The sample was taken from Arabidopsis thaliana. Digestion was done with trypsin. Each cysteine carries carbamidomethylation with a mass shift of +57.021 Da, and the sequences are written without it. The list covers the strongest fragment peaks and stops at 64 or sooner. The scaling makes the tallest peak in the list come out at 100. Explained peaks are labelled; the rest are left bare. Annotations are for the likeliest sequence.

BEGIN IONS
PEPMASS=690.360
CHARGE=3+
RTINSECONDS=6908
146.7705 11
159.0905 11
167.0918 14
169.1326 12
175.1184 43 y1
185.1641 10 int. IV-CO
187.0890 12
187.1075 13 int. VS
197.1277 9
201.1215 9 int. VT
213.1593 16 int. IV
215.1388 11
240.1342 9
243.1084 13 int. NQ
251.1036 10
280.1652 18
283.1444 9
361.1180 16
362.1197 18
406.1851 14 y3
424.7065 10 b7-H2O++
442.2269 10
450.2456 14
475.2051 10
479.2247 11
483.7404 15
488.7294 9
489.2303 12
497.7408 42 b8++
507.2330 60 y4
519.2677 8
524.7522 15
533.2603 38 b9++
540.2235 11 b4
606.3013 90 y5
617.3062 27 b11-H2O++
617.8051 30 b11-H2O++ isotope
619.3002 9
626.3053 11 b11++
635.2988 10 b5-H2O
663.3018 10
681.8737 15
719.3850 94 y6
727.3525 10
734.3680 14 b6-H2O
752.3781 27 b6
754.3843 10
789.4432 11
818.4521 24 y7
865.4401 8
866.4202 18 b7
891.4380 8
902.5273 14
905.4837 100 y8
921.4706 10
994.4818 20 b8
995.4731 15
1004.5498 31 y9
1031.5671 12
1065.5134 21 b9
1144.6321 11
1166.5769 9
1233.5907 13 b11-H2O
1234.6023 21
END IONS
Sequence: ECIHIVNQAVSVIVTACR, 0.99
Modified residues: only the fixed ones
Formula: C87H149N27O27S2
Calculated mass: 2068.0558 Da
Share of listed intensity explained: 65%
Bonds covered: 12 of 17
Peptide ends: one end was not made by the enzyme